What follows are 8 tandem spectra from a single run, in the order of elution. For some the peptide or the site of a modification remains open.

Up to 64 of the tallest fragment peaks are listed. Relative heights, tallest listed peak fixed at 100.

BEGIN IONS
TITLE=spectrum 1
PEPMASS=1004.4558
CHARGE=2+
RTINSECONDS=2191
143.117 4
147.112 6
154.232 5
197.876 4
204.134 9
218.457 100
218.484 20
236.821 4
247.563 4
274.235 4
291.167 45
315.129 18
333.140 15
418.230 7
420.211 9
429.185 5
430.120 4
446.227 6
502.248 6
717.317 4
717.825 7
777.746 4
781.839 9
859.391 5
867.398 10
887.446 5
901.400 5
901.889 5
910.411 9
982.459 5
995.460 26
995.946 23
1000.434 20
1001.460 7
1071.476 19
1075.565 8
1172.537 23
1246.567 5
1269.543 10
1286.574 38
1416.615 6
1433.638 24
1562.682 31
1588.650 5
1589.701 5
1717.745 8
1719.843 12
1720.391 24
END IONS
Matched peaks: y_1 (147.112); y_2 (204.134); y_3 (291.167); b_4-H2O (315.129); b_4 (333.140); a_5 (418.230); y_4 (420.211); b_5 (446.227); y_13²⁺ (717.317); y_13²⁺+i (717.825); y_14²⁺ (781.839); y_17-H2O²⁺ (901.400); y_17-NH3²⁺ (901.889); y_17²⁺ (910.411); precursor-H2O²⁺ (995.460); precursor-NH3²⁺ (995.946); y_9 (1000.434); y_10 (1071.476); y_11 (1172.537); y_12-NH3 (1269.543); y_12 (1286.574); y_13-NH3 (1416.615); y_13 (1433.638); y_14 (1562.682); b_16 (1717.745)
Best candidate: TSSGIEFNTAGH(+57.02)SNQESGK
Match confidence: moderate, 65%
Next best: anything else - very weak, 35%

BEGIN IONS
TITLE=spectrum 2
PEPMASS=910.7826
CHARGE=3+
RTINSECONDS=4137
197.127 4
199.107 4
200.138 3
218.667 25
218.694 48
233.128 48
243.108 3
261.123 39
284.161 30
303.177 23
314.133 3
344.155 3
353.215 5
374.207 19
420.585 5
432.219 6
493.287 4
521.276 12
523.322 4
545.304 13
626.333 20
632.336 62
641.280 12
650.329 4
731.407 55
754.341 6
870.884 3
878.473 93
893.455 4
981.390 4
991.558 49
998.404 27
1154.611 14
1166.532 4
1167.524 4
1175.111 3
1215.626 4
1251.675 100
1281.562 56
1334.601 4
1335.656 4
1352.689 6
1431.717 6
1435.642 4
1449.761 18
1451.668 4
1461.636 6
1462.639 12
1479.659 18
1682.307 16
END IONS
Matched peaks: int(PV) (197.127); int(PT) (199.107); int(PY-CO) (233.128); int(NQ) (243.108); int(PY) (261.123); b_2 (284.161); y_2 (303.177); int(DPT) (314.133); a_3 (353.215); int(PYL) (374.207); y_3 (432.219); int(PYLF) (521.276); y_4 (545.304); y_10²⁺ (626.333); y_5 (632.336); b_11²⁺ (641.280); y_6 (731.407); y_7 (878.473); y_8 (991.558); y_9 (1154.611); b_10 (1166.532); y_10 (1251.675); b_11 (1281.562); y_12 (1449.761); a_13 (1451.668); b_13-H2O (1461.636); b_13-NH3 (1462.639); b_13 (1479.659)
Best candidate: PK(+58.01)PVANQEDEDPTPYLFVSLEQR
Match confidence: moderate, 70%
Next best: anything else - very weak, 30%

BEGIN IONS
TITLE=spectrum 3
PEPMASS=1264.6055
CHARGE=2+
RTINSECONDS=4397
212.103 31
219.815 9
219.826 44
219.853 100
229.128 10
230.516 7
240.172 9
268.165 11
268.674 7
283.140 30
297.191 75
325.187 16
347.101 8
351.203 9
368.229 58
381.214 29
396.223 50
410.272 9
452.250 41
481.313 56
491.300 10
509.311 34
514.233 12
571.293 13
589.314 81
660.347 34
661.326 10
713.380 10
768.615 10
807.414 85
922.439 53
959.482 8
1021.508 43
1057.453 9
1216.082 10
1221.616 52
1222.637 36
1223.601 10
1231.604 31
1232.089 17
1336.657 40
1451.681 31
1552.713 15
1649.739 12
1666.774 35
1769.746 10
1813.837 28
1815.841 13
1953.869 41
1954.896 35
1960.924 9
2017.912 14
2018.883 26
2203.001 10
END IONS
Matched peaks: b_3 (212.103); int(PGI) (268.165); a_4 (297.191); b_4 (325.187); a_5 (368.229); y_3 (381.214); b_5 (396.223); y_4 (452.250); a_6 (481.313); b_6-H2O (491.300); b_6 (509.311); y_5-H2O (571.293); y_5 (589.314); y_6 (660.347); y_7 (807.414); y_8 (922.439); y_9 (1021.508); y_11 (1221.616); precursor-CH4SO²⁺ (1231.604); y_12 (1336.657); y_13 (1451.681); y_14 (1552.713); y_15-NH3 (1649.739); y_15 (1666.774); y_16 (1813.837); y_18 (2017.912)
Best candidate: GPGIALGM(+15.99)FNTDDSIVDFAHASFK isolated at M+2
Match confidence: very strong, 99%
PTMs: oxidation on M8; Backbone bonds with an ion: 17 of 23

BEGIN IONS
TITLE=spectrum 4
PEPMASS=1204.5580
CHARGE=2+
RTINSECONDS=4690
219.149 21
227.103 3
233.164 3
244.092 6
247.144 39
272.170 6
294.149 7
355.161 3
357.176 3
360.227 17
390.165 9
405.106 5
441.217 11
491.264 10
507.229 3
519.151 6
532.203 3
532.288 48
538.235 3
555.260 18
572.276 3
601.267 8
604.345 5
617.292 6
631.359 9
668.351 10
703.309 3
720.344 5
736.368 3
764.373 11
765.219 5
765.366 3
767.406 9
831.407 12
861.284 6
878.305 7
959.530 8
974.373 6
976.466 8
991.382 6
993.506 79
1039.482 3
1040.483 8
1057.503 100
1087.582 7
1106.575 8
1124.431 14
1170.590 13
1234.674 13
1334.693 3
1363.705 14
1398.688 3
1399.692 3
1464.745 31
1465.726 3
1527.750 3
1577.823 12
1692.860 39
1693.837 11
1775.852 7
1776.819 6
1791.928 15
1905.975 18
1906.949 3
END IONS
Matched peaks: a_2 (219.149); int(PE) (227.103); b_2 (247.144); y_2 (294.149); b_3 (360.227); int(PEY) (390.165); int(C(+57.02)ED) (405.106); y_3 (441.217); b_4 (491.264); int(FIMD) (507.229); int(DNC(+57.02)E) (519.151); y_4-NH3 (538.235); y_4 (555.260); y_5-CH4SO (604.345); int(PEYLN) (617.292); y_5 (668.351); b_6-NH3 (703.309); b_6 (720.344); y_12²⁺ (764.373); y_6-CH4SO (767.406); y_6 (831.407); y_8-CH4SO (993.506); y_8-H2O (1039.482); y_8-NH3 (1040.483); y_8 (1057.503); b_9 (1124.431); y_9 (1170.590); y_11-CH4SO (1334.693); y_11 (1398.688); y_11+i (1399.692); y_12 (1527.750)
Best candidate: VFIMDNC(+57.02)EDLIPEYLNFM(+15.99)K isolated at M+1
Match confidence: very strong, 99%
PTMs: carbamidomethylation on C7 and oxidation on M18; Backbone bonds with an ion: 14 of 18

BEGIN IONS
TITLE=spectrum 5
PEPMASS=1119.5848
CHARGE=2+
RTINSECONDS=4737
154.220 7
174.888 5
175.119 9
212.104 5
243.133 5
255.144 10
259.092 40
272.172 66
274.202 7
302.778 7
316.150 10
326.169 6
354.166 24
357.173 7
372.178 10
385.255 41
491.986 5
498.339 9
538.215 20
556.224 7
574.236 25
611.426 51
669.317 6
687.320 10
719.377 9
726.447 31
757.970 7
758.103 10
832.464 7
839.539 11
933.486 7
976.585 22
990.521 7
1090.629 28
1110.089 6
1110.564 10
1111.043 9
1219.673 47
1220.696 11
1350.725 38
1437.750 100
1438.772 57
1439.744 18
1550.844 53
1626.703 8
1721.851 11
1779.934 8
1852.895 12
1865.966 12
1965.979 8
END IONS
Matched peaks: y_1 (175.119); int(EI) (243.133); y_2-NH3 (255.144); b_2 (259.092); y_2 (272.172); int(ISD) (316.150); b_3-H2O (354.166); b_3 (372.178); y_3 (385.255); y_4 (498.339); b_5-H2O (556.224); b_5 (574.236); y_5 (611.426); b_6-H2O (669.317); b_6 (687.320); y_12²⁺ (719.377); y_6 (726.447); y_14²⁺ (832.464); y_7 (839.539); y_16²⁺ (933.486); y_8 (976.585); y_9 (1090.629); precursor-H2O²⁺ (1110.089); precursor-NH3²⁺ (1110.564); y_10 (1219.673); y_11 (1350.725); y_12 (1437.750); y_13 (1550.844); b_14 (1626.703); b_16 (1852.895); y_16 (1865.966); b_17 (1965.979)
Best candidate: EEISDLLSMENHIDLIIPR isolated at M+1
Match confidence: very strong, 99%
PTMs: none; Backbone bonds with an ion: 16 of 18

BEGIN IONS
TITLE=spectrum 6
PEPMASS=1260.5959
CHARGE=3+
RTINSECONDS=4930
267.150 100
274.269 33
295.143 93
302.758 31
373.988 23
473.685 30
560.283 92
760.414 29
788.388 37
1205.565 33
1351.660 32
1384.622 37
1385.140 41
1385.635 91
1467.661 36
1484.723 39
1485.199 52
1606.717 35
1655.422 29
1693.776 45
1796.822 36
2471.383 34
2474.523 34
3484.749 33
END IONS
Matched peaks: a_2 (267.150); b_2 (295.143); y_5 (560.283); y_7 (788.388); y_22²⁺ (1205.565); y_25²⁺ (1385.140); y_25²⁺+i (1385.635); y_13 (1467.661); y_27²⁺ (1485.199); y_30²⁺ (1606.717); y_32²⁺ (1693.776); y_16 (1796.822)
Best candidate: FFVSSGSVTVN(+0.98)EDSSVQVLAEEAHNIEDIDANEAR
Match confidence: moderate, 70%
Next best: FFVSSGSVTVNEDSSVQVLAEEAHNIEDIDANEAR isolated at M+1 - very weak, 5%; anything else - very weak, 25%

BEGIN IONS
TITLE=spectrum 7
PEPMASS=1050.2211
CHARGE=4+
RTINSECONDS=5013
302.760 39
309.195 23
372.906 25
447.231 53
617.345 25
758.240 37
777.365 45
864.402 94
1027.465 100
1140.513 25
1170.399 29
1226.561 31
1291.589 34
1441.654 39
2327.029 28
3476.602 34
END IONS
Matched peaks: y_5 (447.231); y_7 (617.345); y_8 (777.365); y_9 (864.402); y_10 (1027.465); y_12 (1291.589)
Best candidate: GMPMQMFFM(+15.99)VVPYVAPAHEQFSTFDYTYSC(+57.02)GIGSGAR isolated at M+2
Match confidence: very weak, 15%
Next best: GMPMQM(+15.99)FFMVVPYVAPAHEQFSTFDYTYSC(+57.02)GIGSGAR isolated at M+2 - very weak, 15%; GMPM(+15.99)QMFFMVVPYVAPAHEQFSTFDYTYSC(+57.02)GIGSGAR isolated at M+2 - very weak, 15%; GM(+15.99)PMQMFFMVVPYVAPAHEQFSTFDYTYSC(+57.02)GIGSGAR isolated at M+2 - very weak, 15%; anything else - weak, 40%

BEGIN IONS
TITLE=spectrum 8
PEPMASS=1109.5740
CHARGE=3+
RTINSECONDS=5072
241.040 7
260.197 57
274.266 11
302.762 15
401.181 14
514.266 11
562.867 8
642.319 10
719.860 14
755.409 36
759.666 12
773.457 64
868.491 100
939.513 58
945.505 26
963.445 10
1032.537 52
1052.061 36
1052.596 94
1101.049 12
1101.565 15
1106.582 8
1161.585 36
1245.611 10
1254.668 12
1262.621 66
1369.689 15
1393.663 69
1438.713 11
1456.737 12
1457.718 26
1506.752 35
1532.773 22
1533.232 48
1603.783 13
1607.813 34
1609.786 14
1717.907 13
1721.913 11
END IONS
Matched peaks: y_2 (260.197); b_3 (401.181); b_4 (514.266); b_5 (642.319); b_13-H2O²⁺ (719.860); b_6 (755.409); y_6 (773.457); b_7 (868.491); b_8 (939.513); y_8 (945.505); y_9 (1032.537); b_9 (1052.596); y_10 (1161.585); y_11-NH3 (1245.611); b_11 (1254.668); y_11 (1262.621); b_12 (1369.689); y_12 (1393.663); b_13-H2O (1438.713); b_13 (1456.737); y_13 (1506.752); b_27²⁺ (1532.773); b_14 (1603.783); y_14 (1607.813)
Best candidate: REDLQLIAISDDSFLTLMTESGDLREDLK isolated at M+3
Match confidence: strong, 90%
PTMs: none; Backbone bonds with an ion: 20 of 28

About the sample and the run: The sample was sourced from Drosophila melanogaster. Dissected flight muscle (30 flies per sample) processed with iST kit (trypsin); peptides separated on 25 cm C18 nanoLC column, 100 min gradient; Q Exactive HF, data-dependent top-10 acquisition, label-free. Conditions of this sample: material: flight muscle. Protease for the digest: trypsin. Spectra from Q Exactive HF, fragmentation method HCD.